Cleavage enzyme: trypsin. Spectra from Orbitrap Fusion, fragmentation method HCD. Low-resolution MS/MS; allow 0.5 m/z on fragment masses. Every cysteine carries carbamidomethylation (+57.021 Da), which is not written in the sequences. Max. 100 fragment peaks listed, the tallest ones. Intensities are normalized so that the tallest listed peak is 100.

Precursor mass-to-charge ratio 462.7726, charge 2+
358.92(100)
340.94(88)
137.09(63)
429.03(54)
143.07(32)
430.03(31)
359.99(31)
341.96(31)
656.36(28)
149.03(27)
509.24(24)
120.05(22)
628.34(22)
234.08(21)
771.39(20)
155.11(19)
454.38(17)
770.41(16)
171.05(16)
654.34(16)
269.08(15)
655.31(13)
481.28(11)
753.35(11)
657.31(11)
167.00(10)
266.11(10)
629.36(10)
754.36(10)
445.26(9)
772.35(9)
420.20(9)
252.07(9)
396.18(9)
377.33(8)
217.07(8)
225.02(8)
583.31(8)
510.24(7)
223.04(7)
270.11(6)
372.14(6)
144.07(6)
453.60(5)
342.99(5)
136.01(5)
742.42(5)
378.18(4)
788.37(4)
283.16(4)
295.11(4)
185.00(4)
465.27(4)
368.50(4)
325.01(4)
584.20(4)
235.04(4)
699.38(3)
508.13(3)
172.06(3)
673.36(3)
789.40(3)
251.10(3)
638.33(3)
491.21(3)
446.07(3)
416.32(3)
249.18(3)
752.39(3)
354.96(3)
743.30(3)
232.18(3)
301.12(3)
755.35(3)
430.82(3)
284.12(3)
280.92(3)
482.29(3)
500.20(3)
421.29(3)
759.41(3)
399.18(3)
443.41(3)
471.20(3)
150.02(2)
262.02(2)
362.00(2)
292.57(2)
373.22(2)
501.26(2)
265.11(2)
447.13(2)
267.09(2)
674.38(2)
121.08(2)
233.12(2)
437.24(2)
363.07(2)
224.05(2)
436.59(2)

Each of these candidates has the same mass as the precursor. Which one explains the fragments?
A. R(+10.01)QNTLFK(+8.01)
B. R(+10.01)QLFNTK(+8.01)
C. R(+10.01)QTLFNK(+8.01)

Option C, R(+10.01)QTLFNK(+8.01). Matched b and y fragment ions: 4 for A, 3 for B and 9 for C.

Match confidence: 99%
Annotated peaks: 155.11 [y1], 269.08 [y2], 416.32 [y3], 295.11 [b2], 396.18 [b3], 509.24 [b4], 656.36 [b5], 770.41 [b6], 137.09 [y1-H2O], 251.10 [y2-H2O], 252.07 [y2-NH3], 399.18 [y3-NH3], 638.33 [b5-H2O], 752.39 [b6-H2O], 753.35 [b6-NH3], 481.28 [a4], 628.34 [a5], 120.05 [immonium F], 510.24 [b4 isotope], 657.31 [b5 isotope]